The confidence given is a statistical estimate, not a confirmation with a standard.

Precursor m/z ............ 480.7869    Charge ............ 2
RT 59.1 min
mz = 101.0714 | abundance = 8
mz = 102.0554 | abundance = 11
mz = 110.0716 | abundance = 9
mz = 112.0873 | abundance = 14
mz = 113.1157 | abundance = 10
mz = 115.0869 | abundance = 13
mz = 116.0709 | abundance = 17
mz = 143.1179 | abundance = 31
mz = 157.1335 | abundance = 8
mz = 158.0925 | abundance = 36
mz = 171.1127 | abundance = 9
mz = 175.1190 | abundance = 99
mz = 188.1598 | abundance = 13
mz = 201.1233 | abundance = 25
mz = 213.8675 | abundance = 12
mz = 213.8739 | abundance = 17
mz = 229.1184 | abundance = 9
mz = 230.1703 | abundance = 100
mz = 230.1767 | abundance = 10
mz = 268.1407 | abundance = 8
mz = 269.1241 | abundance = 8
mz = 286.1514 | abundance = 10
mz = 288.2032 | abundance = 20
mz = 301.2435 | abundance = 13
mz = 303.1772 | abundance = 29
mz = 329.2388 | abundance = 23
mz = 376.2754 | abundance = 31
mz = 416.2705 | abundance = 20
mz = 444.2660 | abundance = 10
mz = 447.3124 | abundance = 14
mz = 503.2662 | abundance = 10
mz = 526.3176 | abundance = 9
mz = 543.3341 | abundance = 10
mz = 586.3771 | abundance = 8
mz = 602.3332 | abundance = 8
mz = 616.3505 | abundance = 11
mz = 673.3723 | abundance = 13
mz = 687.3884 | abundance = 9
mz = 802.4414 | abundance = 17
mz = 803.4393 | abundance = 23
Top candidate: (tmt)-SDALAVR
Confidence: 0.95
PTMs: a TMT 6/10/11-plex tag on the N-terminus | Precursor error: -1.1 ppm | Share of listed intensity explained: 37% | Bond coverage: 4 of 6 | Protein: Puff-specific protein Bx42 (Bx42, P39736) | Protein positions: 86-92 | Measured neutral mass: 959.559 Da | Residues whose order the peaks leave open: S1-A3
Labelled peaks: {"112.0873": "immonium R-NH3", "158.0925": "y(1)-NH3+", "175.1190": "y(1)+", "230.1703": "tag ion", "503.2662": "b(3)+", "616.3505": "b(4)+", "687.3884": "b(5)+"}

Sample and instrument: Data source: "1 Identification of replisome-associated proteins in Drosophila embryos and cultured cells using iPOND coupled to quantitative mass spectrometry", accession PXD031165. Taxon: Drosophila melanogaster. Conditions of this sample: material: whole embryos; time: 3-5 h after egg laying (post-MZT); extract: iPOND streptavidin pull-down of EdU-labelled nascent chromatin; multiplexed conditions: EdU pulse and thymidine chase replicates. The digest was prepared with trypsin. Fragmentation = HCD.